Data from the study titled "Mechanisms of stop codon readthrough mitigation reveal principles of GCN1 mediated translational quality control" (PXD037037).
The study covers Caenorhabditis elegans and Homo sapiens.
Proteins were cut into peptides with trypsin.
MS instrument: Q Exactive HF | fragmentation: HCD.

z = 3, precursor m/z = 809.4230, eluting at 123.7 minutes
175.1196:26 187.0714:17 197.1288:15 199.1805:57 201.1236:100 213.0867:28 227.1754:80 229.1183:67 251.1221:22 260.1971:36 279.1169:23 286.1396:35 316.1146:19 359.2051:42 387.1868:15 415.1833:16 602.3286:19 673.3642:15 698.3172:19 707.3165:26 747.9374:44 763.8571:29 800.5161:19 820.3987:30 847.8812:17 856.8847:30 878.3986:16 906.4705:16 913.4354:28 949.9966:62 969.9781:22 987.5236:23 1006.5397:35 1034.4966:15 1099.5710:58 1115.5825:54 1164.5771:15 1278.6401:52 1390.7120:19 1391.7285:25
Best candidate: VEGELSSDDHGRDILSTELLIK - high
Molecular formula: C103H172N28O39
Calculated monoisotopic mass: 2425.2336 Da
Backbone bonds with an ion: 6 of 21
Protein: Spectrin beta chain (sma-1, G5EFW3)
Neutral mass: 2425.247 Da
Fragment matches:
175.1196 26 ?
187.0714 17 ?
197.1288 15 ?
199.1805 57 ?
201.1236 100 a2+
213.0867 28 ?
227.1754 80 ?
229.1183 67 b2+
251.1221 22 ?
260.1971 36 y2+
279.1169 23 ?
286.1396 35 b3+
316.1146 19 internal-EGE
359.2051 42 ?
387.1868 15 a4+
415.1833 16 b4+
602.3286 19 ?
673.3642 15 ?
698.3172 19 ?
707.3165 26 ?
747.9374 44 y13++
763.8571 29 ?
800.5161 19 ?
820.3987 30 ?
847.8812 17 ?
856.8847 30 ?
878.3986 16 ?
906.4705 16 ?
913.4354 28 ?
949.9966 62 y17++
969.9781 22 ?
987.5236 23 ?
1006.5397 35 y18++
1034.4966 15 ?
1099.5710 58 y20++
1115.5825 54 ?
1164.5771 15 ?
1278.6401 52 ?
1390.7120 19 ?
1391.7285 25 ?